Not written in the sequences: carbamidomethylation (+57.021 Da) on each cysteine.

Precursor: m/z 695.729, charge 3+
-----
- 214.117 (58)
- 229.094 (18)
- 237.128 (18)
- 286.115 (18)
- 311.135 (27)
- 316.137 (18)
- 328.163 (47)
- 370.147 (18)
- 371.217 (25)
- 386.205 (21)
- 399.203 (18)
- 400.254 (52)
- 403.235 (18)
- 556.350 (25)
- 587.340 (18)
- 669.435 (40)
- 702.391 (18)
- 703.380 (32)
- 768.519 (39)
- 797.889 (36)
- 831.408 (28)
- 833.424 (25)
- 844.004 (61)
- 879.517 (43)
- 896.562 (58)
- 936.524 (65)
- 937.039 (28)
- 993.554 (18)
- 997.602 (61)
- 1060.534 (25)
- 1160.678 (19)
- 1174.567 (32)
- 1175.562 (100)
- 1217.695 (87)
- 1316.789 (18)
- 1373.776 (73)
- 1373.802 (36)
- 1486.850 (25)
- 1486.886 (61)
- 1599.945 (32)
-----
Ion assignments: 400.25 [y4], 556.35 [y5 +R], 669.44 [y6 +L], 768.52 [y7 +V], 896.56 [y8 +Q], 997.60 [y9 +T], 1160.68 [y10 +Y], 1217.70 [y11 +G], 1316.79 [y12 +V], 1373.80 [y13 +G], 1486.89 [y14 +I], 1599.95 [y15 +L], 844.00 [y16++ +S], 879.52 [y17++ +A], 936.52 [y18++ +N], 993.55 [y19++ +N], 214.12 [b2 +VN], 328.16 [b3 +N], 399.20 [b4 +A], 311.14 [b3-NH3], 229.09 [internal NN], 386.21 [internal NASL]
Peptide call: VNNASLIGVGYTQVLRPGVK
Confidence in the match: 0.99
Mods: none; Bonds covered: 16 of 19; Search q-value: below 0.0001; Residues whose order the peaks leave open: P17-K20

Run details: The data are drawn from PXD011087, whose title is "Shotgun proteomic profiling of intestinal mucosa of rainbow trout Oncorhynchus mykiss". The sample was prepared from Oncorhynchus mykiss. The sample was digested using trypsin. Acquired on TripleTOF 5600.